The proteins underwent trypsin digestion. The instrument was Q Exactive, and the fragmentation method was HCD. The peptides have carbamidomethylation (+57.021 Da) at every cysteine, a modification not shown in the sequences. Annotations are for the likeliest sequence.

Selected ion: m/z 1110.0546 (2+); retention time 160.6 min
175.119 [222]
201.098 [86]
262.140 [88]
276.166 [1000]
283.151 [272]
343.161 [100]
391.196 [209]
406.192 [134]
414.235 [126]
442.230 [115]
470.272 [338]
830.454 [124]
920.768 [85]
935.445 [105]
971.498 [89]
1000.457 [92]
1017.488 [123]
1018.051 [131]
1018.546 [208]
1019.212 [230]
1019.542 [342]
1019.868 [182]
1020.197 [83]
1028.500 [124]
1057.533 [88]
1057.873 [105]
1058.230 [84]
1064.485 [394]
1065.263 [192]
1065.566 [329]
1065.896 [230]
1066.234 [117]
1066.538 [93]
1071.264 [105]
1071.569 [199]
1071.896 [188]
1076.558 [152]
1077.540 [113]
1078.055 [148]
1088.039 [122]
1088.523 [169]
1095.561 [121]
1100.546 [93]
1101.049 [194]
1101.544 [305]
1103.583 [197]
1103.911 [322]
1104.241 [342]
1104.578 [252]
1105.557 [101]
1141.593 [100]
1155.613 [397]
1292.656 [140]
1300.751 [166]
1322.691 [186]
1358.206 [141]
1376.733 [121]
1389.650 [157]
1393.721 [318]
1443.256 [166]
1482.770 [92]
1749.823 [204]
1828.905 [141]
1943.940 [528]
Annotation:
175.12  y1
276.17  y2
391.20  y3
1064.49  y10
1389.65  y13
1749.82  y16
470.27  b4
830.45  b7
1155.61  b10
1828.91  b17
1943.94  b18
1101.05  prec-H2O²⁺
1101.54  prec-NH3²⁺
Leading candidate: VRVDFNVPLDDTGAITDDTR
Assignment confidence: high
Monoisotopic mass: 2218.0866 Da | Error: +3.6 ppm | Explained intensity: 34% | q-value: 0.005 | Measured neutral mass: 2218.095 Da | Residues whose order the peaks leave open: V1-D4, F5-V7, P8-D10, D11-D17